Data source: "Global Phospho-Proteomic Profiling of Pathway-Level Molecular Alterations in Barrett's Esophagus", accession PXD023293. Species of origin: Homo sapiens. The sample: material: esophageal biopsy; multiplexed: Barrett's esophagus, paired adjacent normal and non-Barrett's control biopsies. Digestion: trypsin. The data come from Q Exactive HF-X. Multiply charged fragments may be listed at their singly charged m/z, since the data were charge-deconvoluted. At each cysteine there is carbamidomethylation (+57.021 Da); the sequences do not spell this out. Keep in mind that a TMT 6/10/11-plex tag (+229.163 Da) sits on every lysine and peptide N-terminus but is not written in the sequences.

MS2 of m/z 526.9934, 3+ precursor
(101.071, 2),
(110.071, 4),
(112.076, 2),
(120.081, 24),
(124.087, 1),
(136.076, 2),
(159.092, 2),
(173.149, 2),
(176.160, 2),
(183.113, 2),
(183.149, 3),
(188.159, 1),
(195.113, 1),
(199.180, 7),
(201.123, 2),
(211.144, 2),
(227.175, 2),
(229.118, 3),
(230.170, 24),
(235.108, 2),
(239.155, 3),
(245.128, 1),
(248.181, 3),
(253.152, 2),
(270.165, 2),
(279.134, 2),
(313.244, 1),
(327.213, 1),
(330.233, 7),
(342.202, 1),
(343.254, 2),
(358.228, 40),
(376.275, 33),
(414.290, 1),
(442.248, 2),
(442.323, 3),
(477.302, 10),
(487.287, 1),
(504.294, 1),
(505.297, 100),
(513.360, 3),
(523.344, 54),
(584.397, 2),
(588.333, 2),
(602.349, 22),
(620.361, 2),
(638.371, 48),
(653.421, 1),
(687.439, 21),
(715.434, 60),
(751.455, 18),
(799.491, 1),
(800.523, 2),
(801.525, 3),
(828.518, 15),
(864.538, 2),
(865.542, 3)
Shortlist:
1. QFPILLDFK: high
Molecular formula: C72[13C]8H125N13[15N]2O17; Mass error: -0.2 ppm; Intensity explained: 89%; Backbone bonds with an ion: 8 of 8; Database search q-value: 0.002; Residues whose order the peaks leave open: none
Labelled peaks:
101.071,immonium Q
120.081,immonium F
183.149,internal-PI-CO
199.180,internal-IL-CO
201.123,internal-LD-CO
211.144,internal-PI
227.175,internal-IL
229.118,internal-LD
230.170,whole tag
245.128,internal-FP
330.233,a1+
342.202,internal-LLD
358.228,b1+
376.275,y1+
477.302,a2+
487.287,b2-H2O+
505.297,b2+
523.344,y2+
602.349,b3+
620.361,y3-H2O+
638.371,y3+
687.439,a4+
715.434,b4+
751.455,y4+
800.523,a5+
828.518,b5+
864.538,y5+